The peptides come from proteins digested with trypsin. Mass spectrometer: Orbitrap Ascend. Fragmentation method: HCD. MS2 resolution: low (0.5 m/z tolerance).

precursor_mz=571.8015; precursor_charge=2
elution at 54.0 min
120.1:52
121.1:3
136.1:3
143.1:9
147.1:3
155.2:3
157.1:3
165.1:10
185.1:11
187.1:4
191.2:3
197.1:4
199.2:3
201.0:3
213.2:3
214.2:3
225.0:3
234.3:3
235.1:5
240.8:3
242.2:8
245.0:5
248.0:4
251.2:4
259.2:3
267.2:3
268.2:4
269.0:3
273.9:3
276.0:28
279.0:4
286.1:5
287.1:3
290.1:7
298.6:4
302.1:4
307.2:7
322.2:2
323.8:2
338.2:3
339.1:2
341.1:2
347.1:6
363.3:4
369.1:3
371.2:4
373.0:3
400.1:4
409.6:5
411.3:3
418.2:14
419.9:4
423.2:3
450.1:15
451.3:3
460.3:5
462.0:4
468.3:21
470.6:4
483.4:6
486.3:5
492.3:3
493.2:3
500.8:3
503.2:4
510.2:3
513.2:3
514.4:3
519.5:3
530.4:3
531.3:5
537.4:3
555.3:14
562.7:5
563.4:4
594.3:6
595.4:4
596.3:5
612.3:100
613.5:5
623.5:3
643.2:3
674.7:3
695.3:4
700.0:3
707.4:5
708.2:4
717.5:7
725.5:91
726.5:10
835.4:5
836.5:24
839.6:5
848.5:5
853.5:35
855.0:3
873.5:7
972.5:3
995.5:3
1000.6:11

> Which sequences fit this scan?
  AAFQLGSPWR[Label:13C(6)15N(4)] (prob. 99%)

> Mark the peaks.
120.1 is imm. F, 143.1 is b2, 185.1 is y1, 290.1 is b3, 371.2 is y2, 418.2 is b4, 450.1 is y3-H2O, 468.3 is y3, 531.3 is b5, 555.3 is y4, 594.3 is y5-H2O, 612.3 is y5, 613.5 is y5 13C, 707.4 is y6-H2O, 725.5 is y6, 726.5 is y6 13C, 835.4 is y7-H2O, 836.5 is y7-NH3, 853.5 is y7, 1000.6 is y8

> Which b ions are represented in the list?
b2, b3, b4 and b5.

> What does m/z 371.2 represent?
The ion observed at m/z 371.2 is y2. It represents the last 2 residues (WR), charge 1+.

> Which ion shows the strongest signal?
m/z 612.3 represents y5, namely the last 5 residues (GSPWR), charge 1+.